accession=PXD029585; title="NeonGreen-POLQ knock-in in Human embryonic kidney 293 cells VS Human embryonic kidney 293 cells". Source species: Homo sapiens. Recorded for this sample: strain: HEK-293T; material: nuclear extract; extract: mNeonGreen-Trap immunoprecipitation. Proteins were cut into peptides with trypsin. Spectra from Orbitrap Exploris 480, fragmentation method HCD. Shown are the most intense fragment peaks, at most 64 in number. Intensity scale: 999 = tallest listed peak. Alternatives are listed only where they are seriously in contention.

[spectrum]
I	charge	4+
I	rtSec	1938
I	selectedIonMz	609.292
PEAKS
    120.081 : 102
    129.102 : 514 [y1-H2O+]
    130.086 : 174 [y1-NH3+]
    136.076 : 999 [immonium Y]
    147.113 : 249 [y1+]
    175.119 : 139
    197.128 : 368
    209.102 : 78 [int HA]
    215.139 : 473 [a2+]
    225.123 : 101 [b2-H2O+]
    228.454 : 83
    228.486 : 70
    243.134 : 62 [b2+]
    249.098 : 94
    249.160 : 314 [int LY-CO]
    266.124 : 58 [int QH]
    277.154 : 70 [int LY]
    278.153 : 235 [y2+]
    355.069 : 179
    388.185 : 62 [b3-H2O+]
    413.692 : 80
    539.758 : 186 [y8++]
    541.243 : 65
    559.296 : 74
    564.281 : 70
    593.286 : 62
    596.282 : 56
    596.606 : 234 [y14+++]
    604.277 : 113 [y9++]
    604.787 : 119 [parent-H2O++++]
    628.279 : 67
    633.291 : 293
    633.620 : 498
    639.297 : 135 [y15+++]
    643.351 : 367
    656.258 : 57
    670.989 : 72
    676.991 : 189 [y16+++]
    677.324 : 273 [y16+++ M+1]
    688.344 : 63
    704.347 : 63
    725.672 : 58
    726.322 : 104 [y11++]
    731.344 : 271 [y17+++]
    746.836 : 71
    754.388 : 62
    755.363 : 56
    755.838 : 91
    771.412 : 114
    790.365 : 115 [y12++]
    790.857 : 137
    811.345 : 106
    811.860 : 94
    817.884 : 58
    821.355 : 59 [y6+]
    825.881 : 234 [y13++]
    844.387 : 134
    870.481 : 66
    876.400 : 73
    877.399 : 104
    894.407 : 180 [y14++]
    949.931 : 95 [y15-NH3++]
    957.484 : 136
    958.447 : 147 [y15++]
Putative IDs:
#1 ELYIQHAKEDETRYHNEMK (prob. 99%)
Modifications: none
Share of listed intensity explained: 58%
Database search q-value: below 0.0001
Protein match: Transcription factor A, mitochondrial (TFAM, Q00059)
Species: Homo sapiens
Precursor neutral mass: 2433.139 Da
Residues whose order the peaks leave open: E1-L2, E9-D10, T12-R13, Y14-E17